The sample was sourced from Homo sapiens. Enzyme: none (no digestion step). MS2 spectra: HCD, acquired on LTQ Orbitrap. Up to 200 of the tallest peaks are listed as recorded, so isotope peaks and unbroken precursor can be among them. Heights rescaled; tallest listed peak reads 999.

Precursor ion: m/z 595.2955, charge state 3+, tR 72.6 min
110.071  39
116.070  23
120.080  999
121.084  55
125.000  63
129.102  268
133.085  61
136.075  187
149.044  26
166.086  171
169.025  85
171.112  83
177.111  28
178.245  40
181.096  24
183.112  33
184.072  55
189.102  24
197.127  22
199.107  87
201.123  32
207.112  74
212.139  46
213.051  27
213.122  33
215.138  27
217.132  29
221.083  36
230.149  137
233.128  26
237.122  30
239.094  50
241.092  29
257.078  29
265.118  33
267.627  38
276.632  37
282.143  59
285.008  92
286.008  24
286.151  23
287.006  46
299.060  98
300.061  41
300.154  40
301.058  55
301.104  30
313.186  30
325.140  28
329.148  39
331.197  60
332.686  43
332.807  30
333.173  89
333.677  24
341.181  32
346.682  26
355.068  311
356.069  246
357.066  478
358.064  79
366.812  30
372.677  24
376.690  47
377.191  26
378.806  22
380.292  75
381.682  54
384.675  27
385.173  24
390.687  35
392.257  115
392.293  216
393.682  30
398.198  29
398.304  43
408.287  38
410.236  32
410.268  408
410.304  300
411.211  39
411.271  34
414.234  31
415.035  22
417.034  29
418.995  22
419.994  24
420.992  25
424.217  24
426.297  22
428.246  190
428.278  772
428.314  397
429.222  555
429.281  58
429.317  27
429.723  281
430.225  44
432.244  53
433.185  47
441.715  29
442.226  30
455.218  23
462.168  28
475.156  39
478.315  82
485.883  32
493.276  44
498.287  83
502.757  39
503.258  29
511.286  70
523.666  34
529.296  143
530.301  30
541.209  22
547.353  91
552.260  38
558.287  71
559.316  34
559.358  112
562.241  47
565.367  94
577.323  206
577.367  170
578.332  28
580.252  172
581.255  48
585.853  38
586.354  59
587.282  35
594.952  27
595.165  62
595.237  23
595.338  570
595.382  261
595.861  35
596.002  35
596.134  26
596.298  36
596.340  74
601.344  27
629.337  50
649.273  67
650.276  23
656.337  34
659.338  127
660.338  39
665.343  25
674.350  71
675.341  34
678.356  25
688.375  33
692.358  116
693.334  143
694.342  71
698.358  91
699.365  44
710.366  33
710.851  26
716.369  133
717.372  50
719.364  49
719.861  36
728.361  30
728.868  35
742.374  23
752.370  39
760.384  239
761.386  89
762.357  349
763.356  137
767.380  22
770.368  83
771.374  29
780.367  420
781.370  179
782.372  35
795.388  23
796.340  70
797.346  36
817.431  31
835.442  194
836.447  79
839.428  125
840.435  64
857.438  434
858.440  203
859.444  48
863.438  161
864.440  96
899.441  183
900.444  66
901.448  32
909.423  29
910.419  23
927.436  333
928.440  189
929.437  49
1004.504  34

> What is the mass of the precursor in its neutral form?
Neutral mass: 1782.865 Da; formula: (m/z − 1.00728) × 3.

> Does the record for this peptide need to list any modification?
Yep: oxidation on M3.

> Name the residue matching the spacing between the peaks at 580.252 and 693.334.
Delta = 113.082; match: leucine or isoleucine (L/I) (residue mass 113.084).

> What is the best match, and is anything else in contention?
ERM(ox)FLSFPTTKTYF
Certainty: 99%
Also possible: none found

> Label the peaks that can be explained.
- 120.080: F immonium
- 121.084: F immonium isotope
- 136.075: Y immonium
- 166.086: y(1)
- 282.143: internal PTT-H2O
- 286.151: b(2)
- 300.154: internal PTT
- 313.186: internal TTK-H2O
- 329.148: y(2)
- 331.197: internal TTK
- 381.682: b(6)-H2O^2+
- 390.687: b(6)^2+
- 428.246: internal PTTK
- 429.222: y(7)^2+
- 429.723: y(7)^2+ isotope
- 430.225: y(7)^2+ 2nd isotope
- 432.244: internal TTKT
- 433.185: b(3)
- 455.218: b(7)-H2O^2+
- 502.757: y(8)^2+
- 503.258: y(8)^2+ isotope
- 529.296: internal PTTKT
- 530.301: internal PTTKT isotope
- 552.260: a(4)
- 558.287: y(4)
- 562.241: b(4)-H2O
- 580.252: b(4)
- 581.255: b(4) isotope
- 629.337: b(5)-CH4SO
- 659.338: y(5)
- 660.338: y(5) isotope
- 665.343: a(5)
- 692.358: internal PTTKTY
- 693.334: b(5)
- 694.342: b(5) isotope
- 716.369: b(6)-CH4SO
- 717.372: b(6)-CH4SO isotope
- 719.364: b(12)-H2O^2+
- 719.861: b(12)-H2O^2+ isotope
- 728.361: b(12)^2+
- 728.868: b(12)^2+ isotope
- 742.374: y(6)-H2O
- 752.370: a(6)
- 760.384: y(6)
- 761.386: y(6) isotope
- 762.357: b(6)-H2O
- 763.356: b(6)-H2O isotope
- 780.367: b(6)
- 781.370: b(6) isotope
- 782.372: b(6) 2nd isotope
- 839.428: y(7)-H2O
- 840.435: y(7)-H2O isotope
- 857.438: y(7)
- 858.440: y(7) isotope
- 859.444: y(7) 2nd isotope
- 863.438: b(7)-CH4SO
- 864.440: b(7)-CH4SO isotope
- 899.441: a(7)
- 900.444: a(7) isotope
- 901.448: a(7) 2nd isotope
- 909.423: b(7)-H2O
- 910.419: b(7)-H2O isotope
- 927.436: b(7)
- 928.440: b(7) isotope
- 929.437: b(7) 2nd isotope
- 1004.504: y(8)

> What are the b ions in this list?
b2, b3, b4, b5, b6, b7 and b12.

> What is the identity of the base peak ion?
Ion F immonium is the peak at m/z 120.080: the immonium ion of phenylalanine.